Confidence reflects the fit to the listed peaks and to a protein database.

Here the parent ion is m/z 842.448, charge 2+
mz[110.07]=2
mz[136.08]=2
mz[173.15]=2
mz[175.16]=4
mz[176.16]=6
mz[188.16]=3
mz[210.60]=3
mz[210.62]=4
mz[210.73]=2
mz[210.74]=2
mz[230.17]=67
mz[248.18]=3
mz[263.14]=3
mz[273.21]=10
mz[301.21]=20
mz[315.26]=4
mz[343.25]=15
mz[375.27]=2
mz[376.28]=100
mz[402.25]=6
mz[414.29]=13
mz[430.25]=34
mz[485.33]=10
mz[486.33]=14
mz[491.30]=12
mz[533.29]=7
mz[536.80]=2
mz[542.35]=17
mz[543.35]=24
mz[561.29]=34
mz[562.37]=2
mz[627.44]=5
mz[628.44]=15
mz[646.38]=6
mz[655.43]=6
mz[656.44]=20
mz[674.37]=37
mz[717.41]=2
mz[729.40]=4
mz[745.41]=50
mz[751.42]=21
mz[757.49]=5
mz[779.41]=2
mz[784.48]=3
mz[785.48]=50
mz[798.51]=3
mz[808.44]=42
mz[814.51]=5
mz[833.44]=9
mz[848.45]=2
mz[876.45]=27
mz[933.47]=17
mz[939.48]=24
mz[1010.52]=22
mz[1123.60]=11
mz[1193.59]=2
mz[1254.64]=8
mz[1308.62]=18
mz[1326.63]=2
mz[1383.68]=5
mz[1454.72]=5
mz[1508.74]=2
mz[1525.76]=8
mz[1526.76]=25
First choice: (tmt)-AEMLAMGPYDK(tmt)
Assignment confidence: 99%
Modified residues: a TMT 6/10/11-plex tag on the N-terminus and a TMT 6/10/11-plex tag on K11; Formula: C69[13C]8H124N14[15N]2O21S2; Theoretical neutral mass: 1682.8777 Da; Intensity explained: 66%; Bonds covered: 9 of 10; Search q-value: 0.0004; Specificity: one end was not made by the enzyme; Order not fixed by the main ion series: P8-Y9
Annotation:
mz[110.07]=2 (none)
mz[136.08]=2 (immonium Y)
mz[173.15]=2 (none)
mz[175.16]=4 (none)
mz[176.16]=6 (none)
mz[188.16]=3 (none)
mz[210.60]=3 (none)
mz[210.62]=4 (none)
mz[210.73]=2 (none)
mz[210.74]=2 (none)
mz[230.17]=67 (intact tag)
mz[248.18]=3 (none)
mz[263.14]=3 (none)
mz[273.21]=10 (a1)
mz[301.21]=20 (b1)
mz[315.26]=4 (none)
mz[343.25]=15 (none)
mz[375.27]=2 (none)
mz[376.28]=100 (y1)
mz[402.25]=6 (a2)
mz[414.29]=13 (none)
mz[430.25]=34 (b2)
mz[485.33]=10 (none)
mz[486.33]=14 (none)
mz[491.30]=12 (y2)
mz[533.29]=7 (a3)
mz[536.80]=2 (none)
mz[542.35]=17 (none)
mz[543.35]=24 (none)
mz[561.29]=34 (b3)
mz[562.37]=2 (none)
mz[627.44]=5 (none)
mz[628.44]=15 (none)
mz[646.38]=6 (a4)
mz[655.43]=6 (none)
mz[656.44]=20 (none)
mz[674.37]=37 (b4)
mz[717.41]=2 (a5)
mz[729.40]=4 (none)
mz[745.41]=50 (b5)
mz[751.42]=21 (y4)
mz[757.49]=5 (none)
mz[779.41]=2 (none)
mz[784.48]=3 (none)
mz[785.48]=50 (none)
mz[798.51]=3 (none)
mz[808.44]=42 (y5)
mz[814.51]=5 (none)
mz[833.44]=9 (precursor-18(2+))
mz[848.45]=2 (a6)
mz[876.45]=27 (b6)
mz[933.47]=17 (b7)
mz[939.48]=24 (y6)
mz[1010.52]=22 (y7)
mz[1123.60]=11 (y8)
mz[1193.59]=2 (b9)
mz[1254.64]=8 (y9)
mz[1308.62]=18 (b10)
mz[1326.63]=2 (none)
mz[1383.68]=5 (y10)
mz[1454.72]=5 (none)
mz[1508.74]=2 (none)
mz[1525.76]=8 (none)
mz[1526.76]=25 (none)

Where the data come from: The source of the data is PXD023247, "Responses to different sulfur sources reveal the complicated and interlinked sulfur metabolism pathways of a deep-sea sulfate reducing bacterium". The sample was prepared from Oceanidesulfovibrio marinus. Protein cleavage by trypsin. Mass spectrometer Q Exactive Plus, fragmentation HCD.